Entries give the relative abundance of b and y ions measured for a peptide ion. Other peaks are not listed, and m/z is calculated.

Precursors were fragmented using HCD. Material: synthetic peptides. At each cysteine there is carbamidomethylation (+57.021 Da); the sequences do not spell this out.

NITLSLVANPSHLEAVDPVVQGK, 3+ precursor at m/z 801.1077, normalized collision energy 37
147.113 15 y1
204.134 47 y2
228.134 91 b2
329.182 37 b3
332.193 59 y3
431.261 55 y4
442.266 2 b4
529.298 6 b5
530.330 4 y5
627.382 100 y6
646.354 9 y12++
738.396 11 y14++
742.409 19 y7
795.418 3 y15++
830.936 7 y16++
841.478 7 y8
880.471 3 y17++
912.515 9 y9
980.529 4 y19++
1041.557 13 y10
1154.642 9 y11
1291.700 6 y12
1378.733 2 y13
1475.785 12 y14
1660.865 3 y16

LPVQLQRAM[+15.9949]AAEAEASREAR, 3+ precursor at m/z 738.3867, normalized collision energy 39
175.119 56 y1
211.144 43 b2
246.156 100 y2
266.154 5 y4++
309.670 3 y5++
310.213 10 b3
345.188 40 y6++
375.199 13 y3
409.709 5 y7++
418.261 2 b7++
438.271 23 b4
445.228 49 y8++
453.780 2 b8++
509.749 2 y9++
531.300 3 y4
545.268 11 y10++
551.355 5 b5
580.786 24 y11++
618.332 3 y5
689.369 11 y6
689.823 1 y13++
818.411 4 y7
889.449 7 y8
1002.008 2 y18++
1160.565 2 y11

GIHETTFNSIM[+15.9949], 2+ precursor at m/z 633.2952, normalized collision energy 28
166.053 100 y1
171.113 1 b2
279.137 18 y2
308.172 4 b3
366.169 5 y3
393.693 1 b7++
437.214 6 b4
450.714 3 b8++
480.212 3 y4
494.230 10 b9++
538.262 5 b5
550.772 1 b10++
627.281 1 y5
639.310 6 b6
728.328 1 y6
786.378 7 b7
829.376 1 y7
900.421 10 b8
958.419 1 y8
987.453 22 b9
1095.478 1 y9
1100.537 13 b10

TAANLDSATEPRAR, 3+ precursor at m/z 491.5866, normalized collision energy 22
173.092 21 b2
244.129 5 b3
250.159 2 y4++
314.680 1 y5++
358.172 2 b4
365.204 1 y6++
400.722 1 y7++
444.238 8 y8++
471.256 2 b5
499.310 1 y4
501.752 25 y9++
558.294 18 y10++
586.283 1 b6
615.315 32 y11++
628.353 1 y5
650.834 100 y12++
686.352 8 y13++

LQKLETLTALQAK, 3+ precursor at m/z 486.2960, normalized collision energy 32
147.113 7 y1
218.150 20 y2
230.150 1 y4++
242.150 31 b2
265.668 1 y5++
306.689 1 b5++
316.192 7 y6++
346.208 19 y3
357.213 6 b6++
370.245 5 b3
413.755 1 b7++
459.293 46 y4
483.329 7 b4
499.798 1 b9++
530.330 56 y5
608.369 10 y11++
612.372 7 b5
631.377 100 y6
655.888 1 b12++
672.398 1 y12++
713.419 18 b6
744.461 12 y7
826.503 4 b7
845.509 7 y8
927.551 1 b8
974.552 5 y9
998.588 1 b9
1087.636 5 y10

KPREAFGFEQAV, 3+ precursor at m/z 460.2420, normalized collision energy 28
118.086 75 y1
189.123 47 y2
393.716 9 b7++
467.251 60 b8++
531.772 100 b9++
595.801 95 b10++
631.320 38 b11++
729.404 8 b6
786.426 16 b7
933.494 20 b8
1062.537 28 b9